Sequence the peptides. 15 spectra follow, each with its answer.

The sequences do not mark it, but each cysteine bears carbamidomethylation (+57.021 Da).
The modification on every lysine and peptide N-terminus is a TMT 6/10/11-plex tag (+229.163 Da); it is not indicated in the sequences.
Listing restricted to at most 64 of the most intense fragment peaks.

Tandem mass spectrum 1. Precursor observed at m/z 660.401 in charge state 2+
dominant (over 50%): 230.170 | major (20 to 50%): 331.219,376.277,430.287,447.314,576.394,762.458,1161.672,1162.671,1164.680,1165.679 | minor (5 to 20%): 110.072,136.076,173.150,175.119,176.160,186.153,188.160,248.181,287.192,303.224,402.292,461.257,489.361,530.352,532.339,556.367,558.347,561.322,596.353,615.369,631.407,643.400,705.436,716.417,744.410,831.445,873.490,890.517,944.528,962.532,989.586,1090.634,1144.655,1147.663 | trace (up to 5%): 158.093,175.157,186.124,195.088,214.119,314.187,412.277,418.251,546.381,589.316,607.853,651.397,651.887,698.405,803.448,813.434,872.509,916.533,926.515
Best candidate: TVQGESLK (very high)
Formula: C52[13C]8H104N12[15N]2O18
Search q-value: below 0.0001
Annotation:
* 376.277 = y1
* 489.361 = y2
* 576.394 = y3
* 705.436 = y4
* 762.458 = y5
* 890.517 = y6
* 989.586 = y7
* 331.219 = b1
* 430.287 = b2
* 558.347 = b3
* 615.369 = b4
* 744.410 = b5
* 831.445 = b6
* 944.528 = b7
* 872.509 = y6-H2O
* 873.490 = y6-NH3
* 412.277 = b2-H2O
* 813.434 = b6-H2O
* 926.515 = b7-H2O
* 303.224 = a1
* 402.292 = a2
* 530.352 = a3
* 716.417 = a5
* 803.448 = a6
* 916.533 = a7
* 651.397 = parent-H2O²⁺
* 651.887 = parent-NH3²⁺
* 230.170 = cleaved tag

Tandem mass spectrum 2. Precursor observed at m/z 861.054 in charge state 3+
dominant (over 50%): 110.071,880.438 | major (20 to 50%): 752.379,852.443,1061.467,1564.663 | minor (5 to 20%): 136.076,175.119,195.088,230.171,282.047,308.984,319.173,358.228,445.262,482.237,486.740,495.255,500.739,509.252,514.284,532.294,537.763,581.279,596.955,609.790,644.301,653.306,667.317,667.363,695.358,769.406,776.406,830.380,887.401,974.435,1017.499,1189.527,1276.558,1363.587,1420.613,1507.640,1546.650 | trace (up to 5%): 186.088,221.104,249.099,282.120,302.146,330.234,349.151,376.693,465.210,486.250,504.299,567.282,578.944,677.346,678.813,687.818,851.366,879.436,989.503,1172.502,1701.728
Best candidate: QSSYGQHGSGSSQSSGYGQYGSR (very high)
Formula: C103[13C]4H158N33[15N]O41
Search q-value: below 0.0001
Organism: Homo sapiens
Annotation:
* 175.119 = y1
* 319.173 = y3
* 482.237 = y4
* 667.317 = y6
* 830.380 = y7
* 887.401 = y8
* 974.435 = y9
* 1061.467 = y10
* 1189.527 = y11
* 1276.558 = y12
* 1363.587 = y13
* 1420.613 = y14
* 1507.640 = y15
* 1564.663 = y16
* 1701.728 = y17
* 851.366 = y17²⁺
* 358.228 = b1
* 445.262 = b2
* 532.294 = b3
* 695.358 = b4
* 752.379 = b5
* 880.438 = b6
* 1017.499 = b7
* 509.252 = b7²⁺
* 537.763 = b8²⁺
* 581.279 = b9²⁺
* 609.790 = b10²⁺
* 653.306 = b11²⁺
* 302.146 = y3-NH3
* 465.210 = y4-NH3
* 1172.502 = y11-NH3
* 1546.650 = y16-H2O
* 514.284 = b3-H2O
* 677.346 = b4-H2O
* 500.739 = b7-NH3²⁺
* 644.301 = b11-H2O²⁺
* 687.818 = b12-H2O²⁺
* 330.234 = a1
* 504.299 = a3
* 667.363 = a4
* 852.443 = a6
* 989.503 = a7
* 186.088 = internal GQ
* 195.088 = internal HG
* 282.120 = internal HGS
* 349.151 = internal YGQ
* 110.071 = imm H
* 136.076 = imm Y
* 230.171 = cleaved tag

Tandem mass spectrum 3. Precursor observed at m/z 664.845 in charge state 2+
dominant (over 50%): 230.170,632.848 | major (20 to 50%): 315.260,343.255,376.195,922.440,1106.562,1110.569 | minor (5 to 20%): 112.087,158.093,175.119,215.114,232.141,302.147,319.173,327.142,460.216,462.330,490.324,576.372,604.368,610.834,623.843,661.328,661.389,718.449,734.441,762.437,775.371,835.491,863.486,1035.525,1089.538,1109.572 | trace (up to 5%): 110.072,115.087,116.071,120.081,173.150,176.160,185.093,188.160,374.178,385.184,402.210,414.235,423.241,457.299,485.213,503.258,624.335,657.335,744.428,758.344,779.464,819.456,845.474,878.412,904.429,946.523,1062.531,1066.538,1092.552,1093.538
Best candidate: IFNGTTM[+15.9949]SGR (very high)
Formula: C53[13C]4H94N15[15N]O18S
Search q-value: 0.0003
Organism: Drosophila melanogaster
Annotation:
* 175.119 = y1
* 232.141 = y2
* 319.173 = y3
* 343.255 = b1
* 490.324 = b2
* 604.368 = b3
* 661.389 = b4
* 762.437 = b5
* 863.486 = b6
* 158.093 = y1-NH3
* 215.114 = y2-NH3
* 302.147 = y3-NH3
* 402.210 = y4-CH4SO
* 503.258 = y5-CH4SO
* 661.328 = y7-CH4SO
* 775.371 = y8-CH4SO
* 922.440 = y9-CH4SO
* 485.213 = y9-NH3²⁺
* 744.428 = b5-H2O
* 845.474 = b6-H2O
* 946.523 = b7-CH4SO
* 315.260 = a1
* 462.330 = a2
* 576.372 = a3
* 734.441 = a5
* 835.491 = a6
* 632.848 = parent-CH4SO²⁺
* 112.087 = imm R-NH3
* 120.081 = imm F
* 230.170 = cleaved tag

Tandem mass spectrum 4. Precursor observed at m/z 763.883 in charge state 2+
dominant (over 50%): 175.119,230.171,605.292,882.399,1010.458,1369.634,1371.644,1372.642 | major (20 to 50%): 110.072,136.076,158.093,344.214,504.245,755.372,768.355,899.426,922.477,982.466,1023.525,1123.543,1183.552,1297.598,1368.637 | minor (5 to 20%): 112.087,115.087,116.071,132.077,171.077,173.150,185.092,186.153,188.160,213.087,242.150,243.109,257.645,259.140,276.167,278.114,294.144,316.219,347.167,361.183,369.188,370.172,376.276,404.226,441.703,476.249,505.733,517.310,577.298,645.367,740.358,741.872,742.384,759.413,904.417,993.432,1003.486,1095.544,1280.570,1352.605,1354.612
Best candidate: NCTYNQLQTR (very high)
Formula: C60[13C]4H104N19[15N]O21S
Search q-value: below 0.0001
Organism: Drosophila melanogaster
Annotation:
* 175.119 = y1
* 276.167 = y2
* 404.226 = y3
* 517.310 = y4
* 645.367 = y5
* 759.413 = y6
* 922.477 = y7
* 1023.525 = y8
* 1183.552 = y9
* 344.214 = b1
* 504.245 = b2
* 605.292 = b3
* 768.355 = b4
* 882.399 = b5
* 1010.458 = b6
* 1123.543 = b7
* 158.093 = y1-NH3
* 259.140 = y2-NH3
* 742.384 = y6-NH3
* 993.432 = b6-NH3
* 316.219 = a1
* 476.249 = a2
* 577.298 = a3
* 740.358 = a4
* 982.466 = a6
* 1095.544 = a7
* 755.372 = parent-NH3²⁺
* 242.150 = internal QL
* 243.109 = internal NQ
* 278.114 = internal YN
* 112.087 = imm R-NH3
* 136.076 = imm Y
* 230.171 = cleaved tag

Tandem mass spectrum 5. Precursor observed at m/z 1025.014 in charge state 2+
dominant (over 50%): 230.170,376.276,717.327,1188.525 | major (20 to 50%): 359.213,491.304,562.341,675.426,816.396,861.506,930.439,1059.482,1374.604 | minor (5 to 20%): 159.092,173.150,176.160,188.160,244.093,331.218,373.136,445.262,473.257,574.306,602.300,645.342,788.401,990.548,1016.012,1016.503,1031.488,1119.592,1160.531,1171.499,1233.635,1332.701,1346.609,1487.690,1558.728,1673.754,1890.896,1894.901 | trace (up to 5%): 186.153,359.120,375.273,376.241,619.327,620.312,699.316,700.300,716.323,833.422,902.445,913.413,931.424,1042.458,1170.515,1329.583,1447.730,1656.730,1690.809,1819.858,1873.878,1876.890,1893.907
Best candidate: ENEDVNEEWLADK (very high)
Formula: C83[13C]8H139N19[15N]2O32
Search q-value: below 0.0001
Annotation:
* 376.276 = y1
* 491.304 = y2
* 562.341 = y3
* 675.426 = y4
* 861.506 = y5
* 990.548 = y6
* 1119.592 = y7
* 1233.635 = y8
* 1332.701 = y9
* 1447.730 = y10
* 1690.809 = y12
* 359.213 = b1
* 473.257 = b2
* 602.300 = b3
* 717.327 = b4
* 816.396 = b5
* 930.439 = b6
* 1059.482 = b7
* 1188.525 = b8
* 1374.604 = b9
* 1487.690 = b10
* 1558.728 = b11
* 1673.754 = b12
* 699.316 = b4-H2O
* 700.300 = b4-NH3
* 913.413 = b6-NH3
* 1042.458 = b7-NH3
* 1170.515 = b8-H2O
* 1171.499 = b8-NH3
* 1656.730 = b12-NH3
* 331.218 = a1
* 445.262 = a2
* 574.306 = a3
* 788.401 = a5
* 902.445 = a6
* 1031.488 = a7
* 1160.531 = a8
* 1346.609 = a9
* 1016.012 = parent-H2O²⁺
* 1016.503 = parent-NH3²⁺
* 244.093 = internal NE
* 359.120 = internal NED
* 373.136 = internal NEE
* 159.092 = imm W
* 230.170 = cleaved tag

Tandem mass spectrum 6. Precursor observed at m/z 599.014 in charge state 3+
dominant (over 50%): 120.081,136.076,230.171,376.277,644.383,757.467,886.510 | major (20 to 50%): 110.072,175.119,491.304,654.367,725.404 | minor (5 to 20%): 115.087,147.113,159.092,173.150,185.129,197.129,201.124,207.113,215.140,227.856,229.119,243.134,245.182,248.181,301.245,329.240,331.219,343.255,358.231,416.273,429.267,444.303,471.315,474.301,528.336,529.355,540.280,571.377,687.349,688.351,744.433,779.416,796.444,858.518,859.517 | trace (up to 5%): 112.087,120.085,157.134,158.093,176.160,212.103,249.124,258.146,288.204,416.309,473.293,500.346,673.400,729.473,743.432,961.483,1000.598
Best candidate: VSLDLEIAAYDK (very high)
Formula: C76[13C]8H137N15[15N]2O25
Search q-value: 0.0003
Annotation:
* 376.277 = y1
* 491.304 = y2
* 654.367 = y3
* 725.404 = y4
* 796.444 = y5
* 329.240 = b1
* 416.273 = b2
* 529.355 = b3
* 644.383 = b4
* 757.467 = b5
* 886.510 = b6
* 473.293 = y2-H2O
* 779.416 = y5-NH3
* 301.245 = a1
* 729.473 = a5
* 858.518 = a6
* 157.134 = internal IA-CO
* 185.129 = internal IA
* 201.124 = internal SL
* 215.140 = internal LE-CO
* 229.119 = internal LD
* 243.134 = internal LE
* 136.076 = imm Y
* 230.171 = cleaved tag
* 859.517 = a6 iso1

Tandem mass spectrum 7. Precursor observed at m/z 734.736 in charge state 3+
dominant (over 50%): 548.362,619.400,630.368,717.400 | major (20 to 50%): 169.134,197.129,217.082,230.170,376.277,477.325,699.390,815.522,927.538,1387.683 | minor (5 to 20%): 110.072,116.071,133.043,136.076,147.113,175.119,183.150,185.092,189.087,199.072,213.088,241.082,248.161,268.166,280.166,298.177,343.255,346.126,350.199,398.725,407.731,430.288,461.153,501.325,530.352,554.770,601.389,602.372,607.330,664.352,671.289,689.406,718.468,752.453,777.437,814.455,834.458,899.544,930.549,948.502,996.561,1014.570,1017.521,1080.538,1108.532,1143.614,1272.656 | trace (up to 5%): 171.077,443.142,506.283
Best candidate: LSAESPISEEDPVAATK (very high)
Formula: C90[13C]8H162N20[15N]2O34
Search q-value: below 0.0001
Annotation:
* 376.277 = y1
* 477.325 = y2
* 548.362 = y3
* 619.400 = y4
* 718.468 = y5
* 815.522 = y6
* 930.549 = y7
* 343.255 = b1
* 430.288 = b2
* 501.325 = b3
* 630.368 = b4
* 717.400 = b5
* 814.455 = b6
* 927.538 = b7
* 1014.570 = b8
* 1143.614 = b9
* 1272.656 = b10
* 1387.683 = b11
* 530.352 = y3-H2O
* 601.389 = y4-H2O
* 602.372 = y4-NH3
* 699.390 = b5-H2O
* 996.561 = b8-H2O
* 689.406 = a5
* 899.544 = a7
* 169.134 = internal PV-CO
* 185.092 = internal SP
* 189.087 = internal ES-CO
* 197.129 = internal PV
* 199.072 = internal ES-H2O
* 213.088 = internal DP
* 217.082 = internal ES
* 268.166 = internal PVA
* 280.166 = internal SPI-H2O
* 298.177 = internal SPI
* 346.126 = internal SEE
* 461.153 = internal SEED
* 671.289 = internal PISEED
* 230.170 = cleaved tag

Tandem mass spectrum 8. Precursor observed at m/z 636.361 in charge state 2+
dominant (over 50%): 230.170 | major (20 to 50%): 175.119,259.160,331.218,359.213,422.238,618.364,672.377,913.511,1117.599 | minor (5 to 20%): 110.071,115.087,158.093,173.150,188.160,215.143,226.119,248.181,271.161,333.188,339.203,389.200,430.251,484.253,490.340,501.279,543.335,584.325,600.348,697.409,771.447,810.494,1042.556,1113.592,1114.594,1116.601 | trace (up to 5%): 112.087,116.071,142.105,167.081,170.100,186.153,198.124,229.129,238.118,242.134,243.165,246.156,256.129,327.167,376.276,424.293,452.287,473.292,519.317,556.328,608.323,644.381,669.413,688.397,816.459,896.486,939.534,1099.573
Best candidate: EPQLIESAR (very high)
Formula: C52[13C]4H95N14[15N]O18
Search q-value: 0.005
Annotation:
* 175.119 = y1
* 246.156 = y2
* 333.188 = y3
* 688.397 = y6
* 816.459 = y7
* 913.511 = y8
* 359.213 = b1
* 584.325 = b3
* 697.409 = b4
* 810.494 = b5
* 939.534 = b6
* 158.093 = y1-NH3
* 229.129 = y2-NH3
* 896.486 = y8-NH3
* 331.218 = a1
* 556.328 = a3
* 669.413 = a4
* 339.203 = internal PQL
* 452.287 = internal PQLI
* 112.087 = imm R-NH3
* 230.170 = cleaved tag

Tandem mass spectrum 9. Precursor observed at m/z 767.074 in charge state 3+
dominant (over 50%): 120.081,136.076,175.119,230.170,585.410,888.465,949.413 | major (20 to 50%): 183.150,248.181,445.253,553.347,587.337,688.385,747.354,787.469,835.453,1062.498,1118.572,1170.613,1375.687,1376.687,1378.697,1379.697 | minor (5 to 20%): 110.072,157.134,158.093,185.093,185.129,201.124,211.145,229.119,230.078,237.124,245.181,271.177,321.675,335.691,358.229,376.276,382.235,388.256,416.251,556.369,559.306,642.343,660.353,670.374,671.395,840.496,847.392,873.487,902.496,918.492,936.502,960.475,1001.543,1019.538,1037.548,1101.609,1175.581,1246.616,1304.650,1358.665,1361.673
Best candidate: GGNTTLDLQPLLAESDVGNR (high)
Formula: C94[13C]4H164N27[15N]O35
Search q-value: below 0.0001
Organism: Drosophila melanogaster
Annotation:
* 175.119 = y1
* 445.253 = y4
* 847.392 = y8
* 960.475 = y9
* 1170.613 = y11
* 559.306 = b4
* 660.353 = b5
* 888.465 = b7
* 1001.543 = b8
* 158.093 = y1-NH3
* 642.343 = b5-H2O
* 230.170 = cleaved tag

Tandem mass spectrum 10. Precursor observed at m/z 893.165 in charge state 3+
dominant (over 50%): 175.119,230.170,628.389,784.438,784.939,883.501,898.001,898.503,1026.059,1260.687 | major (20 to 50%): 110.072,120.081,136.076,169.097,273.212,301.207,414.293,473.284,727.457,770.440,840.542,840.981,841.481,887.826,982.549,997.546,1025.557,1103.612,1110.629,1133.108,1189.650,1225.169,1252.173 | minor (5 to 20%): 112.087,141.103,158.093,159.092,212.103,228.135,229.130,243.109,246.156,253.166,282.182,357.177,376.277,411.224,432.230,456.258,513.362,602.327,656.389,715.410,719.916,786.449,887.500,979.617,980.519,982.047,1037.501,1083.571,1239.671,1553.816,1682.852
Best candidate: ALVDVLREANQEINPALENLAR (very high)
Formula: C113[13C]4H198N33[15N]O37
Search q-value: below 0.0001
Organism: Drosophila melanogaster
Annotation:
* 175.119 = y1
* 246.156 = y2
* 473.284 = y4
* 602.327 = y5
* 715.410 = y6
* 786.449 = y7
* 883.501 = y8
* 997.546 = y9
* 1110.629 = y10
* 1239.671 = y11
* 1025.557 = y18²⁺
* 301.207 = b1
* 414.293 = b2
* 513.362 = b3
* 628.389 = b4
* 727.457 = b5
* 840.542 = b6
* 719.916 = b11²⁺
* 784.438 = b12²⁺
* 840.981 = b13²⁺
* 898.001 = b14²⁺
* 982.047 = b16²⁺
* 158.093 = y1-NH3
* 229.130 = y2-NH3
* 456.258 = y4-NH3
* 980.519 = y9-NH3
* 979.617 = b7-NH3
* 273.212 = a1
* 887.500 = parent-NH3³⁺
* 141.103 = internal PA-CO
* 169.097 = internal PA
* 212.103 = internal NP
* 228.135 = internal IN
* 243.109 = internal NQ
* 282.182 = internal PAL
* 357.177 = internal EIN
* 411.224 = internal PALE
* 112.087 = imm R-NH3
* 230.170 = cleaved tag
* 784.939 = b12²⁺ iso1
* 841.481 = b13²⁺ iso1
* 887.826 = parent-NH3³⁺ iso1
* 898.503 = b14²⁺ iso1
* 982.549 = b16²⁺ iso1

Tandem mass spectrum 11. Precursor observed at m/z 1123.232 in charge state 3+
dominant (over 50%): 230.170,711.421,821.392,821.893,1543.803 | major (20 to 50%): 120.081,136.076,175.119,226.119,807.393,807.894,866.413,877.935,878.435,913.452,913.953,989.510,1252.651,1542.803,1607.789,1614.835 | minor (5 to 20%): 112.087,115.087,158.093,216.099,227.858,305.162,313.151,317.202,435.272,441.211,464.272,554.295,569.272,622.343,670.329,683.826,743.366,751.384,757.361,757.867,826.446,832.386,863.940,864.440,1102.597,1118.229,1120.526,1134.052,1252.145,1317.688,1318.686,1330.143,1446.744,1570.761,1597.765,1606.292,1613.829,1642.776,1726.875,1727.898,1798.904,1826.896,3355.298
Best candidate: SFGTEDRDTQFQIAPQSQIYDYILFR (very high)
Formula: C150[13C]4H228N37[15N]O47
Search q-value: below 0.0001
Organism: Drosophila melanogaster
Annotation:
* 175.119 = y1
* 435.272 = y3
* 711.421 = y5
* 826.446 = y6
* 989.510 = y7
* 1102.597 = y8
* 1317.688 = y10
* 1542.803 = y12
* 1613.829 = y13
* 317.202 = b1
* 464.272 = b2
* 622.343 = b4
* 751.384 = b5
* 866.413 = b6
* 569.272 = b8²⁺
* 683.826 = b10²⁺
* 757.361 = b11²⁺
* 821.392 = b12²⁺
* 877.935 = b13²⁺
* 913.452 = b14²⁺
* 158.093 = y1-NH3
* 305.162 = y2-NH3
* 1120.526 = b8-NH3
* 216.099 = internal QS
* 226.119 = internal PQ
* 313.151 = internal PQS
* 441.211 = internal PQSQ
* 554.295 = internal PQSQI
* 112.087 = imm R-NH3
* 120.081 = imm F
* 136.076 = imm Y
* 230.170 = cleaved tag
* 757.867 = b11²⁺ iso1
* 821.893 = b12²⁺ iso1
* 878.435 = b13²⁺ iso1
* 913.953 = b14²⁺ iso1
* 1318.686 = y10 iso1
* 1543.803 = y12 iso1

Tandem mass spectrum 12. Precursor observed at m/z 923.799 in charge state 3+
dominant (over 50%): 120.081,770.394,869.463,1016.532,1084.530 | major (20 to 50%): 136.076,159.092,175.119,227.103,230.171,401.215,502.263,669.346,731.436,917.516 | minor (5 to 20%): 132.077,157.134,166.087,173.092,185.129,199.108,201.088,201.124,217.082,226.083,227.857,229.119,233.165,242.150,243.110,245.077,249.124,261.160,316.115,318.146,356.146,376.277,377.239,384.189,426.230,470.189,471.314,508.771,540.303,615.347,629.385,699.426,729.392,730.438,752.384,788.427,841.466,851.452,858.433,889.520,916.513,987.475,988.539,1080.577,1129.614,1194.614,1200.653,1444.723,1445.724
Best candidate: FYETVFLAEDLQPEENITPER (very high)
Formula: C123[13C]4H190N27[15N]O41
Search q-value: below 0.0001
Organism: Drosophila melanogaster
Annotation:
* 175.119 = y1
* 401.215 = y3
* 502.263 = y4
* 615.347 = y5
* 729.392 = y6
* 858.433 = y7
* 987.475 = y8
* 1084.530 = y9
* 377.239 = b1
* 540.303 = b2
* 669.346 = b3
* 770.394 = b4
* 869.463 = b5
* 1016.532 = b6
* 1129.614 = b7
* 1200.653 = b8
* 1444.723 = b10
* 384.189 = y3-NH3
* 752.384 = b4-H2O
* 851.452 = b5-H2O
* 841.466 = a5
* 988.539 = a6
* 157.134 = internal LA-CO
* 173.092 = internal AE-CO
* 185.129 = internal LA
* 199.108 = internal TP
* 201.088 = internal AE
* 201.124 = internal TV
* 217.082 = internal ED-CO
* 227.103 = internal PE
* 229.119 = internal DL
* 233.165 = internal FL-CO
* 242.150 = internal LQ
* 245.077 = internal ED
* 261.160 = internal FL
* 316.115 = internal AED
* 356.146 = internal PEE
* 470.189 = internal PEEN
* 120.081 = imm F
* 136.076 = imm Y
* 230.171 = cleaved tag
* 1445.724 = b10 iso1

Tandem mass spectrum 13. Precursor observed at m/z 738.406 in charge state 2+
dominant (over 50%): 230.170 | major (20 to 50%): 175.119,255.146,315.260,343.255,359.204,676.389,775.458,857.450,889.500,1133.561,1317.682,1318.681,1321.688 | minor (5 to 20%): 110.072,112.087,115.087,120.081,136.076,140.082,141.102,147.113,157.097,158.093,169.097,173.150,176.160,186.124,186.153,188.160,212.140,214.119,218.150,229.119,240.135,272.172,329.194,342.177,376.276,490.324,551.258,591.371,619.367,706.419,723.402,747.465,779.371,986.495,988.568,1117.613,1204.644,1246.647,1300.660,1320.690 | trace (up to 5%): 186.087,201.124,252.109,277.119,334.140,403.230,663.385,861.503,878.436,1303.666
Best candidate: IFEGVNVESPR (very high)
Formula: C63[13C]4H107N16[15N]O20
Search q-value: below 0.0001
Organism: Drosophila melanogaster
Annotation:
* 175.119 = y1
* 272.172 = y2
* 359.204 = y3
* 857.450 = y8
* 986.495 = y9
* 1133.561 = y10
* 343.255 = b1
* 490.324 = b2
* 619.367 = b3
* 676.389 = b4
* 775.458 = b5
* 889.500 = b6
* 988.568 = b7
* 1117.613 = b8
* 1204.644 = b9
* 158.093 = y1-NH3
* 255.146 = y2-NH3
* 342.177 = y3-NH3
* 315.260 = a1
* 591.371 = a3
* 747.465 = a5
* 861.503 = a6
* 157.097 = internal GV
* 186.124 = internal VN-CO
* 201.124 = internal VE-CO
* 214.119 = internal VN
* 229.119 = internal VE
* 277.119 = internal FE
* 334.140 = internal FEG
* 112.087 = imm R-NH3
* 120.081 = imm F
* 230.170 = cleaved tag

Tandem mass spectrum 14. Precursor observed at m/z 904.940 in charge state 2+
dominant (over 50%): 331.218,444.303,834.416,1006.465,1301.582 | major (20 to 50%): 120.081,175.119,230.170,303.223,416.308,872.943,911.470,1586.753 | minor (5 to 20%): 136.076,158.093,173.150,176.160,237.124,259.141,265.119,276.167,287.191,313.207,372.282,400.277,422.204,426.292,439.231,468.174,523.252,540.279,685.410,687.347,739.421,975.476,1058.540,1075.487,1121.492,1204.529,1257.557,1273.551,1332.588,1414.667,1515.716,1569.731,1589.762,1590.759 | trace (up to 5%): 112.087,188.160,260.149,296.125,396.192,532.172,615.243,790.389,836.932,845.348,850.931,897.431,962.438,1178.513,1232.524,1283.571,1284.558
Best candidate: TIPM[+15.9949]DGDFFTYTR (very high)
Formula: C79[13C]4H122N17[15N]O25S
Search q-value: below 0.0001
Annotation:
* 175.119 = y1
* 276.167 = y2
* 439.231 = y3
* 540.279 = y4
* 687.347 = y5
* 834.416 = y6
* 1006.465 = y8
* 1121.492 = y9
* 331.218 = b1
* 444.303 = b2
* 975.476 = b7
* 158.093 = y1-NH3
* 259.141 = y2-NH3
* 422.204 = y3-NH3
* 523.252 = y4-NH3
* 1204.529 = y10-CH4SO
* 1301.582 = y11-CH4SO
* 1414.667 = y12-CH4SO
* 426.292 = b2-H2O
* 739.421 = b5-CH4SO
* 911.470 = b7-CH4SO
* 1058.540 = b8-CH4SO
* 1515.716 = b11-H2O
* 303.223 = a1
* 416.308 = a2
* 872.943 = parent-CH4SO²⁺
* 237.124 = internal TY-CO
* 265.119 = internal TY
* 396.192 = internal FFT
* 532.172 = internal PM[+15.9949]DGD
* 112.087 = imm R-NH3
* 120.081 = imm F
* 136.076 = imm Y
* 230.170 = cleaved tag

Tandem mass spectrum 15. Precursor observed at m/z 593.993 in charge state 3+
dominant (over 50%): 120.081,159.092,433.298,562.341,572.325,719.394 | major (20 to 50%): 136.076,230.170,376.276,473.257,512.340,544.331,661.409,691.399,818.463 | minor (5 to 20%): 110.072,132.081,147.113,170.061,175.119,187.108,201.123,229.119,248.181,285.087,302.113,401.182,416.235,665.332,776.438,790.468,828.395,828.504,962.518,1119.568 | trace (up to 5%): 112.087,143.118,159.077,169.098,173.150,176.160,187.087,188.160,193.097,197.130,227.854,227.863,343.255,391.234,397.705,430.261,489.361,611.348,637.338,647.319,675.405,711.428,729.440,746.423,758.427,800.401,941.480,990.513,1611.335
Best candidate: GEGVFVWDVEGK (very high)
Formula: C77[13C]8H128N16[15N]2O23
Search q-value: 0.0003
Organism: Drosophila melanogaster
Annotation:
* 376.276 = y1
* 433.298 = y2
* 562.341 = y3
* 661.409 = y4
* 776.438 = y5
* 962.518 = y6
* 416.235 = b2
* 473.257 = b3
* 572.325 = b4
* 719.394 = b5
* 818.463 = b6
* 1119.568 = b8
* 544.331 = y3-H2O
* 758.427 = y5-H2O
* 691.399 = a5
* 790.468 = a6
* 201.123 = internal VE-CO
* 229.119 = internal VE
* 302.113 = internal WD
* 401.182 = internal VWD
* 120.081 = imm F
* 159.092 = imm W
* 230.170 = cleaved tag

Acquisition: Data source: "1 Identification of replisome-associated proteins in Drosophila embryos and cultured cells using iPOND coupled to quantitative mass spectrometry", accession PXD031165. The biological material was derived from Drosophila melanogaster. Experimental condition: extract: iPOND streptavidin pull-down of EdU-labelled nascent chromatin; multiplexed conditions: EdU pulse and thymidine chase replicates. The digesting enzyme was trypsin. Fragmented by HCD.